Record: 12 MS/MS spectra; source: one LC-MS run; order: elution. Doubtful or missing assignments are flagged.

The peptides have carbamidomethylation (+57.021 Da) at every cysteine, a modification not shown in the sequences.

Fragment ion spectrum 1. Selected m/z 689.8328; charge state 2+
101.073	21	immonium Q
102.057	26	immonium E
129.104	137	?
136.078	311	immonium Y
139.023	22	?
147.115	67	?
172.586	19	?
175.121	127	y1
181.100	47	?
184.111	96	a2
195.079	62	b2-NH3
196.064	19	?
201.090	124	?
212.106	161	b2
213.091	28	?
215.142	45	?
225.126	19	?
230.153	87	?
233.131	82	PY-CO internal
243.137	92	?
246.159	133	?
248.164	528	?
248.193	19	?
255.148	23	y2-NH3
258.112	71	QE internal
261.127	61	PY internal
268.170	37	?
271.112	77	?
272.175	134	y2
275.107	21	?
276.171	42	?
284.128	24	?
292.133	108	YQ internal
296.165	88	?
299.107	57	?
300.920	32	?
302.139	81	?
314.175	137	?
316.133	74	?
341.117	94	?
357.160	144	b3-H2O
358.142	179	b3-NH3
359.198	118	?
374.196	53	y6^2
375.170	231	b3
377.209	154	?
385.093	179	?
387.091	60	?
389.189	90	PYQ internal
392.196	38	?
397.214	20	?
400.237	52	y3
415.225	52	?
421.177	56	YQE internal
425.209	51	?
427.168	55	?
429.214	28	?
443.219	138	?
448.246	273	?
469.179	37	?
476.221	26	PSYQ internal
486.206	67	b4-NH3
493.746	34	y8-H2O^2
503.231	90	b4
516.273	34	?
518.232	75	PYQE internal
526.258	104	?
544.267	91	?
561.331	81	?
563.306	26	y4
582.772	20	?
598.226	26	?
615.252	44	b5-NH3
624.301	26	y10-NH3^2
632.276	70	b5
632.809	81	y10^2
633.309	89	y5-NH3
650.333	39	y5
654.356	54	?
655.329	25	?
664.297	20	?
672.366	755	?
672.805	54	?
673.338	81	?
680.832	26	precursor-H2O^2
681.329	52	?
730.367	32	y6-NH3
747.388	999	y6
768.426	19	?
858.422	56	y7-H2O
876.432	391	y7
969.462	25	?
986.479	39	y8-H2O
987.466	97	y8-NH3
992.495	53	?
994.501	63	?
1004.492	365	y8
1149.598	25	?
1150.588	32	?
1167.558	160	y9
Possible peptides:
  NPYQEPSYQPR: 99%
Mass error: +14.3 ppm
Backbone bonds with an ion: 10 of 10
Residues whose order the peaks leave open: none

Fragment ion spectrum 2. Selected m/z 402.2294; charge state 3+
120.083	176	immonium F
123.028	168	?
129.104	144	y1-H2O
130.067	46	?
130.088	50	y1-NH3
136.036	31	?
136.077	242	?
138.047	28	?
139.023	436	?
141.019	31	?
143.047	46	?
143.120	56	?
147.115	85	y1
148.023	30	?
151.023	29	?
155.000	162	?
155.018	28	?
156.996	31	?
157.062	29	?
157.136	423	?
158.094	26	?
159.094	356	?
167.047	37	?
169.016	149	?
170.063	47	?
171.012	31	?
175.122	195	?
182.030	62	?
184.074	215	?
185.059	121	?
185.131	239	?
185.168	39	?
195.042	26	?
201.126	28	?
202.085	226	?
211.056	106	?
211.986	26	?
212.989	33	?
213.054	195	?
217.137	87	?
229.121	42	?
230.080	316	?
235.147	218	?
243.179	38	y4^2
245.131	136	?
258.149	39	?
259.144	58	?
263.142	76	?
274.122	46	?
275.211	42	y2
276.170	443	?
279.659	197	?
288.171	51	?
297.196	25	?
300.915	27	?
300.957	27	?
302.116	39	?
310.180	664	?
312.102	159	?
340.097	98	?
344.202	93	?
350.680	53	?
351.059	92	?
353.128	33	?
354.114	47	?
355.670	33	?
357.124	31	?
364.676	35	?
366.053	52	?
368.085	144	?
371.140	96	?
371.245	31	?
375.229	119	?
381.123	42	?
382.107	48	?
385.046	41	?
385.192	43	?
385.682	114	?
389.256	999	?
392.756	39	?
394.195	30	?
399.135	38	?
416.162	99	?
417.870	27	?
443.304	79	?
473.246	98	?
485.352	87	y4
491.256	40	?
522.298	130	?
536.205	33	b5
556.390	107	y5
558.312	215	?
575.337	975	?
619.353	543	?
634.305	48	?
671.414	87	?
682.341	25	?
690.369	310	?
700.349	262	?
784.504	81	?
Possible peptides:
  FDDSAIAPLKK: 90%
Mass error: +13.6 ppm
Backbone bonds with an ion: 5 of 10
Residues whose order the peaks leave open: F1-A5, P8-L9

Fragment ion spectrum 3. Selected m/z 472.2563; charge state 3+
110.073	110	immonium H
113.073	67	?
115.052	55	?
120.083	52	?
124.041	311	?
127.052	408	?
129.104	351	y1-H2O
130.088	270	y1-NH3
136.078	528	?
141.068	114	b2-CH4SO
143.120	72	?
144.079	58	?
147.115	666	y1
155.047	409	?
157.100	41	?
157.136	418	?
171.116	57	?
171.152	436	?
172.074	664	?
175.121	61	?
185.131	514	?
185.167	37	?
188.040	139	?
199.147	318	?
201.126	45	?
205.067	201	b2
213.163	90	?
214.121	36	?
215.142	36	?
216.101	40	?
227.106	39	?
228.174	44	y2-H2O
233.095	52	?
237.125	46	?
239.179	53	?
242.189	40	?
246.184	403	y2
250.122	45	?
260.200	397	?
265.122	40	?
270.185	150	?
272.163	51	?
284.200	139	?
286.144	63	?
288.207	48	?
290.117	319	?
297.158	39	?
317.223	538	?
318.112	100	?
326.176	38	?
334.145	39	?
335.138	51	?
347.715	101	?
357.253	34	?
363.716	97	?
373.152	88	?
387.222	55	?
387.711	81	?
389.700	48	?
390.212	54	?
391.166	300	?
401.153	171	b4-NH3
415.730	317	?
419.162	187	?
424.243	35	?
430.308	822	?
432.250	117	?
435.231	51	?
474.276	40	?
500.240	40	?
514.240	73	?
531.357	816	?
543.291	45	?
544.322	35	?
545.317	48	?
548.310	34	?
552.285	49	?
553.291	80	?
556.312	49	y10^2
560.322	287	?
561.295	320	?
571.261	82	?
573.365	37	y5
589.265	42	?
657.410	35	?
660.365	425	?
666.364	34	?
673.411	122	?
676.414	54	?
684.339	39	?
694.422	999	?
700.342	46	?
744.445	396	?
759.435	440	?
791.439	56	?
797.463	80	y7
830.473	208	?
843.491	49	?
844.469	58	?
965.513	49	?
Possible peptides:
  GM(ox)VNTVSHLVDVK: 90%
Mass error: +13.0 ppm
Backbone bonds with an ion: 6 of 12
Residues whose order the peaks leave open: G1-M2, N4-V6, S7-H8, L9-D11
Likely also present: LAVVEGDIK [z=2] - 185.131 b2, 260.200 y2, 284.200 b3, 432.250 y4, 561.295 y5, 660.365 y6, 759.435 y7, 830.473 y8

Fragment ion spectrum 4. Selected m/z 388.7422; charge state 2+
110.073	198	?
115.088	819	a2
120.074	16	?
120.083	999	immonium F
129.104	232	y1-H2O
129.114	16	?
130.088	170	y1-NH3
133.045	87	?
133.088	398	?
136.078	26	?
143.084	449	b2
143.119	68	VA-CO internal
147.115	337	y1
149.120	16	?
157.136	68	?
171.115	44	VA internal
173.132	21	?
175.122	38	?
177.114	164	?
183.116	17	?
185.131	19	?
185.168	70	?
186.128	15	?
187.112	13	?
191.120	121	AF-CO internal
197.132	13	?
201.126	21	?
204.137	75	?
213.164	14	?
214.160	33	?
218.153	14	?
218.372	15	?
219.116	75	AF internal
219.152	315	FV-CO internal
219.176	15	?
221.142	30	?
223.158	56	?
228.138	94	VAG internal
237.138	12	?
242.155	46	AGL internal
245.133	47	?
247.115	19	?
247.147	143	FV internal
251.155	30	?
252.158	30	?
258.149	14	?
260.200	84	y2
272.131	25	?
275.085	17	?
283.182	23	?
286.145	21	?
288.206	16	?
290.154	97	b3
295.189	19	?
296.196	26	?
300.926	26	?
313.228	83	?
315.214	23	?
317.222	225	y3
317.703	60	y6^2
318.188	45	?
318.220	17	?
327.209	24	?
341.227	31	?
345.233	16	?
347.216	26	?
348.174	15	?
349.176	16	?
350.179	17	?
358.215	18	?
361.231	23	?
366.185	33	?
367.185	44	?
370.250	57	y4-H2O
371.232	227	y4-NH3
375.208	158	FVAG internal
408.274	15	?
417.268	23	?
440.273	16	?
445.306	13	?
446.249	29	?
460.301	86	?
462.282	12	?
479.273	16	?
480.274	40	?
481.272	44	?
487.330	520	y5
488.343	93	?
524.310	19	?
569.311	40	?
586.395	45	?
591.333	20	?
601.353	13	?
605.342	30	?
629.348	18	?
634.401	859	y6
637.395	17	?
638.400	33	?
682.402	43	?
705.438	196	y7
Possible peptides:
  AAFVAGLK: 80%
  AAFVAGIK: 20%
Leucine and isoleucine cannot be told apart here.

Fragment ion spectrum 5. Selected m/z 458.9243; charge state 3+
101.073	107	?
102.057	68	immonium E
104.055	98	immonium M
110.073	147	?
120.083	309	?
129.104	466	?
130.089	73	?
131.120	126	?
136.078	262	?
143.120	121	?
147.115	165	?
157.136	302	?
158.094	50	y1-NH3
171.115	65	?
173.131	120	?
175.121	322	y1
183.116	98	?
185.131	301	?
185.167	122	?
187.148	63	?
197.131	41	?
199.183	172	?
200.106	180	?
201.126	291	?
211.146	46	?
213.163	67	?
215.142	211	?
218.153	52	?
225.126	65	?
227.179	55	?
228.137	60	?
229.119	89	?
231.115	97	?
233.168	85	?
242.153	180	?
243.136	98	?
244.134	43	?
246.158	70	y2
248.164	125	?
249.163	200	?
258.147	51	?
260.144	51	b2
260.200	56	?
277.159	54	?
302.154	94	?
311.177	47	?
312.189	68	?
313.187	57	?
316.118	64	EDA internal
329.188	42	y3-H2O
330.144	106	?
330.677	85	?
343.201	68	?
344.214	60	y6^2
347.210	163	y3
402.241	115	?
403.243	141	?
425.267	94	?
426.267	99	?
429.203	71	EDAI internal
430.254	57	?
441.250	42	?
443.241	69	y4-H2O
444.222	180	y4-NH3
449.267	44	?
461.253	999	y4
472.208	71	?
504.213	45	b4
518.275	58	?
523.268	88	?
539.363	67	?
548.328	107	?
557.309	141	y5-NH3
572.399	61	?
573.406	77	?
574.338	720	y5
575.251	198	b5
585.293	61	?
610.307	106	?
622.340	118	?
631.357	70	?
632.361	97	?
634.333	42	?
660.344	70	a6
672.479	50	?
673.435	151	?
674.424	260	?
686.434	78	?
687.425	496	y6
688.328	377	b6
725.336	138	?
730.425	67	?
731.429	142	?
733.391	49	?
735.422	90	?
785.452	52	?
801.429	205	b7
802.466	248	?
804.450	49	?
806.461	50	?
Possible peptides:
  MKEDAILINTAR: 99%
Mass error: +12.6 ppm
Backbone bonds with an ion: 9 of 11
Residues whose order the peaks leave open: M1-K2, E3-D4

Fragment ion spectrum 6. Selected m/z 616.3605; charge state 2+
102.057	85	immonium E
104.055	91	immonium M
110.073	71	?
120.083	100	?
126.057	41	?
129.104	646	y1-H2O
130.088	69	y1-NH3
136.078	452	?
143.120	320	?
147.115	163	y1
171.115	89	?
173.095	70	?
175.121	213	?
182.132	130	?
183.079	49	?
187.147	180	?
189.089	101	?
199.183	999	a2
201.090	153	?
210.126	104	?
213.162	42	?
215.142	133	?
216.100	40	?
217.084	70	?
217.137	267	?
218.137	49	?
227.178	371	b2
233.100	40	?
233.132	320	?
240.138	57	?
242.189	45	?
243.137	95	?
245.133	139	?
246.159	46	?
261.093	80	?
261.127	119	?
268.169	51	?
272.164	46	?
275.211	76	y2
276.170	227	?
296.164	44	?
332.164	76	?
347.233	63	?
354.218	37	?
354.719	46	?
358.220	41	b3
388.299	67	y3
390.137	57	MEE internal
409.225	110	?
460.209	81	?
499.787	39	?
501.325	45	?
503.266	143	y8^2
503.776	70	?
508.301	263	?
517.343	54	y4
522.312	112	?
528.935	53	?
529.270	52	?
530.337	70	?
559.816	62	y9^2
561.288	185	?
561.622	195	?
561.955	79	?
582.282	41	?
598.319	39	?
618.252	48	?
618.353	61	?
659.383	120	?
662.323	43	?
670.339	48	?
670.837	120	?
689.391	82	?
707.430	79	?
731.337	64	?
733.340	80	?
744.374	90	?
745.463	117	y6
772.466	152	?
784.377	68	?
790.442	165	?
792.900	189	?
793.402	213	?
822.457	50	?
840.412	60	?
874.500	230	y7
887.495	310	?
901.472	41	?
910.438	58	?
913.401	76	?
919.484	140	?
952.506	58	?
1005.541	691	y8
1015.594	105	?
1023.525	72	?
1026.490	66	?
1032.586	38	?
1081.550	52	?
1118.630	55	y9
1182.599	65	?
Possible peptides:
  LIMEEVELKK: 99%
Mass error: +13.9 ppm
Backbone bonds with an ion: 8 of 9
Residues whose order the peaks leave open: E5-V6
Likely also present: EAIETADGVTVK [z=2] - 201.090 b2, 347.233 y3, 618.353 y6, 689.391 y7, 790.442 y8, 919.484 y9

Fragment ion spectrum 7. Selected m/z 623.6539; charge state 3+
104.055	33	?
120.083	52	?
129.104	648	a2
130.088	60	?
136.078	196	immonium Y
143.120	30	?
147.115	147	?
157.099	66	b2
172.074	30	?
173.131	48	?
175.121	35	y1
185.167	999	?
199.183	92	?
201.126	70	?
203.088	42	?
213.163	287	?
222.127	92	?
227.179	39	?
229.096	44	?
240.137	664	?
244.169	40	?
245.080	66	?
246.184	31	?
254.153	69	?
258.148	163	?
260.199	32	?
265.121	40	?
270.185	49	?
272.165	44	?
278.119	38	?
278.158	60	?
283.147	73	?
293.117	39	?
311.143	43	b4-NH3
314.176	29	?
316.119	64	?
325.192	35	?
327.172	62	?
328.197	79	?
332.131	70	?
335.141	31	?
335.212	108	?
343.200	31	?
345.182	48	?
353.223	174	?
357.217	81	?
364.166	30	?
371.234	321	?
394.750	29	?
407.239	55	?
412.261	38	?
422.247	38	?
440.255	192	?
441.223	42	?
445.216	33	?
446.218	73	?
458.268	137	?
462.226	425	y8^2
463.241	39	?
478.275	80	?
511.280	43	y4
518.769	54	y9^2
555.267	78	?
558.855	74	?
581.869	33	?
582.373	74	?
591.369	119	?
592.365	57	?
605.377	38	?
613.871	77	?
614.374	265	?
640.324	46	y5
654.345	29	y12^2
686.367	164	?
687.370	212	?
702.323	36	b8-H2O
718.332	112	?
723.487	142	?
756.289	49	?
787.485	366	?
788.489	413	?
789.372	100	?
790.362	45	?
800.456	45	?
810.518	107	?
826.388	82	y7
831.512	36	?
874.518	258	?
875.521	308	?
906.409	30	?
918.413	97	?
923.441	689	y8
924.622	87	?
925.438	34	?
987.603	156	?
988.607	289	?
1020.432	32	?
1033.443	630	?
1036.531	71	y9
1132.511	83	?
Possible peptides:
  VGGNYAASLLPGEEAHQR: 90%
Mass error: +11.9 ppm
Backbone bonds with an ion: 8 of 17
Residues whose order the peaks leave open: V1-G2, G3-A6, A7-L9, G12-E13, A15-Q17
Likely also present: EKLSPVLAM(ox)IK [z=2] - 147.115 y1, 258.148 b2, 260.199 y2, 371.234 b3, 407.239 y3, 458.268 b4, 478.275 y4, 787.485 y7, 874.518 y8, 987.603 y9

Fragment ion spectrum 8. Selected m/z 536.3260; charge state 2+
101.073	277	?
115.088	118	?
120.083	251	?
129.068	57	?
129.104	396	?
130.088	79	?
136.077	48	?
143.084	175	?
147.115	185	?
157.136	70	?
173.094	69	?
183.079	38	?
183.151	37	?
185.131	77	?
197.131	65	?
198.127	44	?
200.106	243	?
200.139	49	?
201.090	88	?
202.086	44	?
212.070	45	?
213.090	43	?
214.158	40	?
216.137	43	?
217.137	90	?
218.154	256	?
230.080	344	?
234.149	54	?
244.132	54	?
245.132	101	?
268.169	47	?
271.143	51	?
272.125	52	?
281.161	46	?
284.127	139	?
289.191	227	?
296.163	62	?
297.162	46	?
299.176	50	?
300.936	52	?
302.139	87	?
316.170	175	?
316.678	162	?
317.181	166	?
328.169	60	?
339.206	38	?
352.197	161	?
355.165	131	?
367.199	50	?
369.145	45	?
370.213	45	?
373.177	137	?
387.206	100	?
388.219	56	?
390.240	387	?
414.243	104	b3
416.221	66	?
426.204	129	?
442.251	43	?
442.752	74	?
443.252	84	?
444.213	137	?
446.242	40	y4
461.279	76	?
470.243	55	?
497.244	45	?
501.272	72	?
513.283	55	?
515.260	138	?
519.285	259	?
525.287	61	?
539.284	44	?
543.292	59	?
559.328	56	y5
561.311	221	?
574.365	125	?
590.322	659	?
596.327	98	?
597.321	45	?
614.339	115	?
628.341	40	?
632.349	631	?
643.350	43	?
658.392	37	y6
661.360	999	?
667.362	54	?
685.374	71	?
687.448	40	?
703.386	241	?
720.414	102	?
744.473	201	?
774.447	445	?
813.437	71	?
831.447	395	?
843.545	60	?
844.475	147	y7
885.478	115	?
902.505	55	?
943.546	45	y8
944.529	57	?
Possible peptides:
  KVWVIGVDR: 90%
Mass error: +12.8 ppm
Backbone bonds with an ion: 5 of 8
Residues whose order the peaks leave open: G6-R9
Likely also present: KSTPFAAQLAAETAAK [z=3] - 147.115 y1, 216.137 b2, 218.154 y2, 289.191 y3, 390.240 y4, 519.285 y5, 561.311 b5, 590.322 y6, 632.349 b6, 661.360 y7, 703.386 b7, 774.447 y8, 831.447 b8, 902.505 y9, 944.529 b9

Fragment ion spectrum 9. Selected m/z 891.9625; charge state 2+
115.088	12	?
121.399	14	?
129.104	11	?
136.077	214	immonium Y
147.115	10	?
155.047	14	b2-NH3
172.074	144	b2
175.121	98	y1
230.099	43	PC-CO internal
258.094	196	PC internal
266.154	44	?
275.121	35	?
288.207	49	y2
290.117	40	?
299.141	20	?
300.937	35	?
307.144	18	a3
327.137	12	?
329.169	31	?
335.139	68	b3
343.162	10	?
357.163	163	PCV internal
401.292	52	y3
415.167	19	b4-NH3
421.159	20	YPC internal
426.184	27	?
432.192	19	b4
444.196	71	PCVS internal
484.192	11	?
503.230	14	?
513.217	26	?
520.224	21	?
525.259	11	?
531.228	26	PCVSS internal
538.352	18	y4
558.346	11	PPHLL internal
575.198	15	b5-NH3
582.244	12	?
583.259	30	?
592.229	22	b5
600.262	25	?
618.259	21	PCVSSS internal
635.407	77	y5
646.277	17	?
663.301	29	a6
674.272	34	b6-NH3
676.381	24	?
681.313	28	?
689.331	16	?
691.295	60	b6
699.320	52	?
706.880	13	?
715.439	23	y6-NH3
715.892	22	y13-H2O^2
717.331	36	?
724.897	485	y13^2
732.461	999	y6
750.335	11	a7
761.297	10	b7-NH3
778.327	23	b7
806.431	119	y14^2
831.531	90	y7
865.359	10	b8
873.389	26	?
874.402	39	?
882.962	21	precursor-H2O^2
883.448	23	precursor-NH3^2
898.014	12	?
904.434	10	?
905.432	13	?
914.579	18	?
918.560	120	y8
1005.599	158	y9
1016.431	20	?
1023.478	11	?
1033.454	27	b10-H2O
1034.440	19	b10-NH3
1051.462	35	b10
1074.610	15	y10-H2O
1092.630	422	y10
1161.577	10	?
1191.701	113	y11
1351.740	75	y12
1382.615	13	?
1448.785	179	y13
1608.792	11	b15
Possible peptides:
  GNYPCVSSSVPPHLLR: 99%
Mass error: +12.4 ppm
Backbone bonds with an ion: 14 of 15
Residues whose order the peaks leave open: G1-N2

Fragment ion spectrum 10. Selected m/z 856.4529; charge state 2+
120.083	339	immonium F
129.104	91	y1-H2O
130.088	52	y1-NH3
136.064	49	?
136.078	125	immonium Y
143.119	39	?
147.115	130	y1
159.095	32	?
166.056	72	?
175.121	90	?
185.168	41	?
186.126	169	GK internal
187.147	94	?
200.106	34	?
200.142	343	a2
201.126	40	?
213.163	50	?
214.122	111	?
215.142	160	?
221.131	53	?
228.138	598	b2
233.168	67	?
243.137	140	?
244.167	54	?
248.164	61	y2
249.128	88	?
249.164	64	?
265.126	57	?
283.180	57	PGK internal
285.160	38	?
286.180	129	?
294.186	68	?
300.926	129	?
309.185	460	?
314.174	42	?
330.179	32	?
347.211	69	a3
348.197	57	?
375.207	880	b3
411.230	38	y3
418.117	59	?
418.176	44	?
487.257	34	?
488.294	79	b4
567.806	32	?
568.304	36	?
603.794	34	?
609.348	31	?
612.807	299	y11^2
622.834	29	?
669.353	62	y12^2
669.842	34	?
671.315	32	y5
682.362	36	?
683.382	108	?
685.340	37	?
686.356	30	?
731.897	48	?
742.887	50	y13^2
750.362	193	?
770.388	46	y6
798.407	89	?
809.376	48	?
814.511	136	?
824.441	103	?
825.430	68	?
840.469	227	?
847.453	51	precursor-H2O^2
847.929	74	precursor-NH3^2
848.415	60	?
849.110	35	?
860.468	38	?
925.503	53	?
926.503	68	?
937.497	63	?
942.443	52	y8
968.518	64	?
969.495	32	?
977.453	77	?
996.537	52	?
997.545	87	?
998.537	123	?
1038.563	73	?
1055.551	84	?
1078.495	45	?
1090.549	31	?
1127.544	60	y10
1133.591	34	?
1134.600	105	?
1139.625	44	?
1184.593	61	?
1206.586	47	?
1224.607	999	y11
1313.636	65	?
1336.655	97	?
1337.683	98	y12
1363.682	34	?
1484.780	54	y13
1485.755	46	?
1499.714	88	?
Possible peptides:
  NIFIPGKGDVMEYTK: 99%
Mass error: +15.3 ppm
Backbone bonds with an ion: 10 of 14
Residues whose order the peaks leave open: N1-I2, G6-K7, G8-D9, M11-E12

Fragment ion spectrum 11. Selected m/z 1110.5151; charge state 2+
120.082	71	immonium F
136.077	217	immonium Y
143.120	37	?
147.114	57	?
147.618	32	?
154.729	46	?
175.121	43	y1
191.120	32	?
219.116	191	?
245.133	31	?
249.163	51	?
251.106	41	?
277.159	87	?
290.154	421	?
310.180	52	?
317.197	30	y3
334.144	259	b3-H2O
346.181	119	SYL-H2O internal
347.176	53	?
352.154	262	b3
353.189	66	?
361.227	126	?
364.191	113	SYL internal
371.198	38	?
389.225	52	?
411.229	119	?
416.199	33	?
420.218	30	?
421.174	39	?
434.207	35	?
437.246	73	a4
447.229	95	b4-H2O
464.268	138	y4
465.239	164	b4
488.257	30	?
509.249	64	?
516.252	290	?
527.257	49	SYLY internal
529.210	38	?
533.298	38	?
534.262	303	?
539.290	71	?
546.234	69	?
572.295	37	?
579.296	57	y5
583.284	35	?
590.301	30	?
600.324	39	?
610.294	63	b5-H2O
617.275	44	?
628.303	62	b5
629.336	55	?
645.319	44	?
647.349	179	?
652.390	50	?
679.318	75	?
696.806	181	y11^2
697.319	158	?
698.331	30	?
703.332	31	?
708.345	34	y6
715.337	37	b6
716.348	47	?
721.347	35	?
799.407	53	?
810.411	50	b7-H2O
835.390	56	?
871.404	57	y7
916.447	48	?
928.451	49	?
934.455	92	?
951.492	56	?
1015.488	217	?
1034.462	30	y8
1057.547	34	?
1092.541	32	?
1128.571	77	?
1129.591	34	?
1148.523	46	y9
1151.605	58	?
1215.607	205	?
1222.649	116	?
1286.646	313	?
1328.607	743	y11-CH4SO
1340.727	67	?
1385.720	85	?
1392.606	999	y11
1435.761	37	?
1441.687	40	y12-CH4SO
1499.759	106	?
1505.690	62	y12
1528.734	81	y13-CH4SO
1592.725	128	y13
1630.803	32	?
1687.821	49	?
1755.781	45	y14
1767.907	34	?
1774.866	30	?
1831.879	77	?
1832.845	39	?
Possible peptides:
  TSYLYSIPM(ox)NYYEDFAAR: 99%
Mass error: +12.4 ppm
Backbone bonds with an ion: 13 of 17
Residues whose order the peaks leave open: T1-Y3, P8-M9
Likely also present: FAAVGSGMNVASLSEM(ox)LQTYK [z=2] - 147.114 y1, 219.116 b2, 290.154 b3, 310.180 y2, 389.225 b4, 411.229 y3, 539.290 y4, 590.301 b7, 799.407 y6, 835.390 b9, 928.451 y7, 934.455 b10, 1015.488 y8, 1128.571 y9, 1215.607 y10, 1286.646 y11, 1385.720 y12, 1499.759 y13, 1630.803 y14, 1687.821 y15, 1774.866 y16, 1831.879 y17

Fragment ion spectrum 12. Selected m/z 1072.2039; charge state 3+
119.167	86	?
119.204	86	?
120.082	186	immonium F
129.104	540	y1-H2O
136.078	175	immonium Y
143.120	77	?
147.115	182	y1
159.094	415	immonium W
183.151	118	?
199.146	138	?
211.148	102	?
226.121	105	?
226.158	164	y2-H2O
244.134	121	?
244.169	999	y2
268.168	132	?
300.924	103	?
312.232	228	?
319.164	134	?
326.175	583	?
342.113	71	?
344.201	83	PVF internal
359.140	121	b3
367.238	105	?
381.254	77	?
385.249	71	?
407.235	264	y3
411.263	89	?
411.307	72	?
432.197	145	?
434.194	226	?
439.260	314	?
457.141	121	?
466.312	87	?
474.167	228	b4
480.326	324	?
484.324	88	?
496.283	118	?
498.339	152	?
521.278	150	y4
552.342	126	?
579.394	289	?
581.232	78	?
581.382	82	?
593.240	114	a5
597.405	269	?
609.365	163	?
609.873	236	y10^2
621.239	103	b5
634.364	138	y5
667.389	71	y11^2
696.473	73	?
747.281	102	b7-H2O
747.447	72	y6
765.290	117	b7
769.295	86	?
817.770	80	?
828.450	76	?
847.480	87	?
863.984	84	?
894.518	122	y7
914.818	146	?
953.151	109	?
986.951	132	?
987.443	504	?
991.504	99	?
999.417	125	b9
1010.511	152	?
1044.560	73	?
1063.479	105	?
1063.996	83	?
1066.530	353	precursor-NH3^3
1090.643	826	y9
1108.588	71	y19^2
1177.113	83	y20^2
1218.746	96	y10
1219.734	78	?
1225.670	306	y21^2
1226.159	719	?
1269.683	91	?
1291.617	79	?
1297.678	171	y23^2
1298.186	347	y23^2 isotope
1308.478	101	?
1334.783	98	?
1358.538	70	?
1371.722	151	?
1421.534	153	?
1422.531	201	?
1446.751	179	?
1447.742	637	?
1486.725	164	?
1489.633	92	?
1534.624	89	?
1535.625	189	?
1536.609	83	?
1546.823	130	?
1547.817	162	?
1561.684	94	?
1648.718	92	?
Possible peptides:
  WGDDFGSPHETFIASSFDKPVFILNYPK: 99%
Mass error: +14.0 ppm
Backbone bonds with an ion: 16 of 27
Residues whose order the peaks leave open: W1-D3, G6-S7, E10-F17, P20-V21
Likely also present: VVLVSVVPNIDTSVCAIQTK [z=2] - 199.146 b2, 312.232 b3, 498.339 b5, 597.405 b6, 696.473 b7, 1446.751 y13

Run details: Recorded for this sample: material: bacterial cells; medium: meat simulation medium; time: exponential growth phase. The proteins had been digested by trypsin. For these measurements the instrument was Q Exactive HF-X and fragmentation was done by HCD.